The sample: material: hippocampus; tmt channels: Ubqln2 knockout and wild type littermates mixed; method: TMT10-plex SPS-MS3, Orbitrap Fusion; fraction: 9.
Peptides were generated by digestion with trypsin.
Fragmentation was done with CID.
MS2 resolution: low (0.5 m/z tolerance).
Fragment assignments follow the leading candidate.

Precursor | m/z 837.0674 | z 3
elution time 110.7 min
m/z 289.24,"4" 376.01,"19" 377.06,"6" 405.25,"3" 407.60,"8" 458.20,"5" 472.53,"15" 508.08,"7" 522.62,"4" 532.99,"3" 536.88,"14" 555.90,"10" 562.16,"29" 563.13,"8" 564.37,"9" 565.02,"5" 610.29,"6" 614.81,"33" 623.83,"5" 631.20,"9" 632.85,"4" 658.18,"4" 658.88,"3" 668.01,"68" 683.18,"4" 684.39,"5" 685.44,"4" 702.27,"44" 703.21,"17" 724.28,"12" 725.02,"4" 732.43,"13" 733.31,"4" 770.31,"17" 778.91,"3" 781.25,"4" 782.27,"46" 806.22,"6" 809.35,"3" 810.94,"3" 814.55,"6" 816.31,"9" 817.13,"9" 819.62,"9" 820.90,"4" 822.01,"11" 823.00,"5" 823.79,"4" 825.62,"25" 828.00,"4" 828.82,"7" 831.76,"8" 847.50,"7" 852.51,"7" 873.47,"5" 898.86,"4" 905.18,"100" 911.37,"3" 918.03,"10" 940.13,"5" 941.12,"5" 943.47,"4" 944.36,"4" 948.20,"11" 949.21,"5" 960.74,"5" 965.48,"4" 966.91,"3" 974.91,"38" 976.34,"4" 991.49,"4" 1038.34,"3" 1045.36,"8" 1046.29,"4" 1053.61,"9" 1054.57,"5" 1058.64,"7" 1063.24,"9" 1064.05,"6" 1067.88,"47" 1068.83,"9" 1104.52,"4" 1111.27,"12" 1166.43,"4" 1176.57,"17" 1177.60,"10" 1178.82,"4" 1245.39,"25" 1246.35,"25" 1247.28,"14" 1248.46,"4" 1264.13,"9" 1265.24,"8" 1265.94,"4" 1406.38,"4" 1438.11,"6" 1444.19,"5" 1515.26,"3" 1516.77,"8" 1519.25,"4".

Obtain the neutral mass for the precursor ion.
2508.180 Da, from (m/z − 1.00728) × 3.

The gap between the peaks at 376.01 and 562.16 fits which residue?
The gap is 186.15, which matches tryptophan (W), residue mass 186.08.

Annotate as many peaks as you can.
- 1067.88: b17++
- 974.91: b16++
- 614.81: b10-H2O++ or b10-NH3++
- 562.16: y4
- 1245.39: b10
- 376.01: y3
- 732.43: y6
- 1111.27: b18++
- 724.28: y12-NH3++ or y12-H2O++
- 918.03: b15++
- 1045.36: b8
- 563.13: y4 M+1
- 377.06: y3 M+1
- 873.47: b6
- 458.20: b2
- 1046.29: b8 M+1
- 632.85: y10++
- 1104.52: y9
- 976.34: y8
- 944.36: b7
- 658.18: y5-NH3
- 733.31: y6 M+1

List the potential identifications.
(tmt)-LDASQEATTVC(cam)QEDGLWSNR, 99%

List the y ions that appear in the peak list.
y3, y4, y6, y8, y9 and y10.

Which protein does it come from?
CUB and sushi domain-containing protein 1 (Csmd1, Q923L3, Mus musculus), residues 2527 to 2546.

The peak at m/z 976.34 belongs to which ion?
The m/z 976.34 peak is y8, meaning the last 8 residues (EDGLWSNR), charge 1+.

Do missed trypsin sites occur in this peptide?
There are none.